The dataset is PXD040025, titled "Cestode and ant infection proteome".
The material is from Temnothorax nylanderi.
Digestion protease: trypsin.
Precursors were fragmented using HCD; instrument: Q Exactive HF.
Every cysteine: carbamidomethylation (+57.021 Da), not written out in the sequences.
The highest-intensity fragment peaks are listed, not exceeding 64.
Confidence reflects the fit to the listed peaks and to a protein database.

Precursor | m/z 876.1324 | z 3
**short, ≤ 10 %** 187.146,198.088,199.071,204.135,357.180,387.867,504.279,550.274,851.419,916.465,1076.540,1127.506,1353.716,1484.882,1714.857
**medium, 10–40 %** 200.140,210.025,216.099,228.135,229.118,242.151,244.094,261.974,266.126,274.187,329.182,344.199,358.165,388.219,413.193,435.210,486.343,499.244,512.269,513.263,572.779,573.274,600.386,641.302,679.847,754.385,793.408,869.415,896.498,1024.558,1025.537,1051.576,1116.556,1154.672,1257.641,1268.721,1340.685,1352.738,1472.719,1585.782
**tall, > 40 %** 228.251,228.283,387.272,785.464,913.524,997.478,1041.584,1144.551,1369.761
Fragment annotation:
274.187  y2
387.272  y3
486.343  y4
600.386  y5
785.464  y7
913.524  y8
1041.584  y9
1154.672  y10
1268.721  y11
1369.761  y12
266.126  b2
413.193  b3
512.269  b4
641.302  b5
754.385  b6
869.415  b7
435.210  b7^2
997.478  b8
499.244  b8^2
1144.551  b9
572.779  b9^2
1257.641  b10
679.847  b11^2
1472.719  b12
1585.782  b13
793.408  b13^2
896.498  y8-NH3
1024.558  y9-NH3
1352.738  y12-NH3
851.419  b7-H2O
1127.506  b9-NH3
1340.685  b11-H2O
1116.556  a9
198.088  internal TN-H2O
200.140  internal NL-CO
216.099  internal TN
228.135  internal NL
229.118  internal VE
242.151  internal LQ
244.094  internal DQ
329.182  internal ITN
357.180  internal LDQ
358.165  internal ELD
Peptide candidates:
- HQFVELDQFITNLQQGQNVIVR (confidence 0.99)
Molecular formula: C117H184N34O35
Mass error: +3.4 ppm